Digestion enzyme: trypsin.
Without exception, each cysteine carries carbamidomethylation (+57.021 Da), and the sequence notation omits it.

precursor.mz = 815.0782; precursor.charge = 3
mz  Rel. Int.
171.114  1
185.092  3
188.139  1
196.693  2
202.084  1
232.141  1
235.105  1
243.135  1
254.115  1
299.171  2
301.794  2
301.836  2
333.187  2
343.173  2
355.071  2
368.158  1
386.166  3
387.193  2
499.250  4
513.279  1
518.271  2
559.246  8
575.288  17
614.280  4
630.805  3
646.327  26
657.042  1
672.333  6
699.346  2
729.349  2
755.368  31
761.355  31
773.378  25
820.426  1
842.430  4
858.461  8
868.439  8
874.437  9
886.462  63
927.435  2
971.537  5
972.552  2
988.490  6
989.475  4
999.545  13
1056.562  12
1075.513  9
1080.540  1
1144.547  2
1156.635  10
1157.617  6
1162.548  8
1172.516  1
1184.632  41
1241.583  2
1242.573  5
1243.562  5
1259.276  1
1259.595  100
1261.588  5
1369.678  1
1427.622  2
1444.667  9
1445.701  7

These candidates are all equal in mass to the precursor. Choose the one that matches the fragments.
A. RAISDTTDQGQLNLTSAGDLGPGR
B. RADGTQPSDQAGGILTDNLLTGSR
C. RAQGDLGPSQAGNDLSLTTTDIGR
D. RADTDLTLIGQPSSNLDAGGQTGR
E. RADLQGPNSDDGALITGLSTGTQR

D, sequence RADTDLTLIGQPSSNLDAGGQTGR. Tally of matched b and y ions: 1 for A, 1 for B, 1 for C, 21 for D and 1 for E.

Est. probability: 0.99
Explained peaks: 171.114 = int. IG | 185.092 = int. PS | 202.084 = int. SN | 232.141 = y2 | 299.171 = int. IGQ | 333.187 = y3 | 343.173 = b3 | 386.166 = int. PSSN | 387.193 = b7^2 | 499.250 = int. PSSNL | 518.271 = y5 | 559.246 = b5 | 575.288 = y6 | 614.280 = int. PSSNLD | 646.327 = y7 | 672.333 = b6 | 755.368 = b7-18 | 761.355 = y8 | 773.378 = b7 | 868.439 = b8-18 | 874.437 = y9 | 886.462 = b8 | 988.490 = y10 | 999.545 = b9 | 1056.562 = b10 | 1075.513 = y11 | 1144.547 = y12-18 | 1156.635 = a11 | 1162.548 = y12 | 1184.632 = b11 | 1241.583 = y13-18 | 1242.573 = y13-17 | 1259.595 = y13 | 1444.667 = y15